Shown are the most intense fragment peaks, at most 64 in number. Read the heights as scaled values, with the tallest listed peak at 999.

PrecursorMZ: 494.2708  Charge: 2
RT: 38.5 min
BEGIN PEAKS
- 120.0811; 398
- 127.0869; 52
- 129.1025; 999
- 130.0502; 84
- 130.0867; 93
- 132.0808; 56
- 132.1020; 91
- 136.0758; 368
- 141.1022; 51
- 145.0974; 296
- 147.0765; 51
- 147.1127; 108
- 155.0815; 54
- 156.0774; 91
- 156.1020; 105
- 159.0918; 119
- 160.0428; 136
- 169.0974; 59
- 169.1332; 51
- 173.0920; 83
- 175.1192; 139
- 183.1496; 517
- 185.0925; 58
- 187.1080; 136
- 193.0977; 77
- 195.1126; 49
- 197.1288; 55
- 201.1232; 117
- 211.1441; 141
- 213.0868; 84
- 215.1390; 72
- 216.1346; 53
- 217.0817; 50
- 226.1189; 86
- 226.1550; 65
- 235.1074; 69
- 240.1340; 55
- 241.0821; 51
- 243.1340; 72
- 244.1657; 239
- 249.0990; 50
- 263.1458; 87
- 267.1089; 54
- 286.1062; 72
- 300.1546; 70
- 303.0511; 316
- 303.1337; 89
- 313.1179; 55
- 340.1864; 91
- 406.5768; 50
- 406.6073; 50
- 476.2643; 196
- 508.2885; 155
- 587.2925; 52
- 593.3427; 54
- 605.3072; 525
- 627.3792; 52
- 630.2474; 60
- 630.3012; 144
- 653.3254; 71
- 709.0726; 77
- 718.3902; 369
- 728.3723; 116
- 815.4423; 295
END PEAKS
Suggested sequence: TAPLEIGMR
Estimated confidence: 0.99
Error: +5.2 ppm; Share of listed intensity explained: 25%; Observed mass: 986.527 Da; Specificity: one end was not made by the enzyme
Identified fragments: 145.0974 a2, 155.0815 b2-18, 173.0920 b2, 175.1192 y1, 300.1546 int. EIG, 340.1864 int. PLE, 476.2643 y4, 587.2925 y5-18, 605.3072 y5, 718.3902 y6, 815.4423 y7

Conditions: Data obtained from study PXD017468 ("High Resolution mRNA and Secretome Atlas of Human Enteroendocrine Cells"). The sample is from Homo sapiens. Recorded for this sample: material: organoid conditioned medium; treatment: forskolin; dose: 10 µM; time: 24 h secretion after 5 days differentiation; extract: 10 kDa filtrate, endogenous peptides. The peptides come from proteins digested with trypsin. MS instrument: Q Exactive HF | fragmentation: HCD.